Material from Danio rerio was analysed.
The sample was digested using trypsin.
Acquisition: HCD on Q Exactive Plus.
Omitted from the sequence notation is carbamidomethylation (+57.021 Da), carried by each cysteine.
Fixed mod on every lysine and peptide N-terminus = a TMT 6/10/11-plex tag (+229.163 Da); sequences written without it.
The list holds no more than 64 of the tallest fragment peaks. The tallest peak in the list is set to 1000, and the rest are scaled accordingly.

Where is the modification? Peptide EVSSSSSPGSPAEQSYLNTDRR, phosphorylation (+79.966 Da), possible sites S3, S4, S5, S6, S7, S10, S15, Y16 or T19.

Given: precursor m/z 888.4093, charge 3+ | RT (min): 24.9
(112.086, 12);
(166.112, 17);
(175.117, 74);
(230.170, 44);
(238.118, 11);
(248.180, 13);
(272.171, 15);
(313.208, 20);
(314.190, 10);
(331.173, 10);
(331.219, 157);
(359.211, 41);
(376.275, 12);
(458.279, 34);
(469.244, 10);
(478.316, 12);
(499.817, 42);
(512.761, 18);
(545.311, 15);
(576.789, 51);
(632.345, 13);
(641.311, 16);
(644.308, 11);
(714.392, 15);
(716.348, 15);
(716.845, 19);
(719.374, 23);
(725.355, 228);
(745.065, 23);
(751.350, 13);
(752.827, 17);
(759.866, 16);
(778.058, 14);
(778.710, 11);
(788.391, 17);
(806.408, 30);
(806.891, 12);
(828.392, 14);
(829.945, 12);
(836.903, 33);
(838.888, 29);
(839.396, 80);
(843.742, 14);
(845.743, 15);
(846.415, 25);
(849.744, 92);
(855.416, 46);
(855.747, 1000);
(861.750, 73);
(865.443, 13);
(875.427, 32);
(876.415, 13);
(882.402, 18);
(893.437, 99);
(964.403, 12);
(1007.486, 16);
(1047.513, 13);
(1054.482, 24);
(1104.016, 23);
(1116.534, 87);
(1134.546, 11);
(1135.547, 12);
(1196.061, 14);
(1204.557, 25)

Compatible with b_7 at 893.437 and b_9 at 1047.513: S10. Not compatible: S7. Ion evidence (b_6 at 806.408, b_7 at 893.437 and b_9 at 1047.513) fits S10, not S6. The evidence from b_5 at 719.374, b_6 at 806.408 and b_7 at 893.437 fits S10 and not S5. The site turns out to be S10: EVSSSSSPGS(ph)PAEQSYLNTDRR.

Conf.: firm
Assigned peaks: prec-H3PO4^3 = 855.747, y_12^2 = 725.355, y_2 = 331.219, b_7 = 893.437, b_10-H3PO4 = 1116.534, y_1 = 175.117, y_9^2 = 576.789, intact tag = 230.170, b_1 = 359.211, b_2 = 458.279, y_15-H3PO4^2 = 836.903, b_7-H2O = 875.427, b_6 = 806.408, y_20-H3PO4^2 = 1054.482, b_5 = 719.374, y_21-H3PO4^2 = 1104.016, y_2-H2O = 313.208, y_12-NH3^2 = 716.845, prec-H2O^3 = 882.402, y_8^2 = 512.761, y_2^2 = 166.112, b_6-H2O = 788.391, y_10^2 = 641.311, y_13-H3PO4^2 = 759.866, y_8-NH3 = 1007.486, y_12-H2O^2 = 716.348, b_3 = 545.311, b_21-H3PO4^2 = 1196.061, b_9 = 1047.513, b_4 = 632.345, a_7 = 865.443, R-NH3 immonium = 112.086, y_9-NH3 = 1135.547, y_17-NH3^2 = 964.403, y_5-NH3 = 644.308, y_7^2 = 469.244, y_2-NH3 = 314.190, y_5^2 = 331.173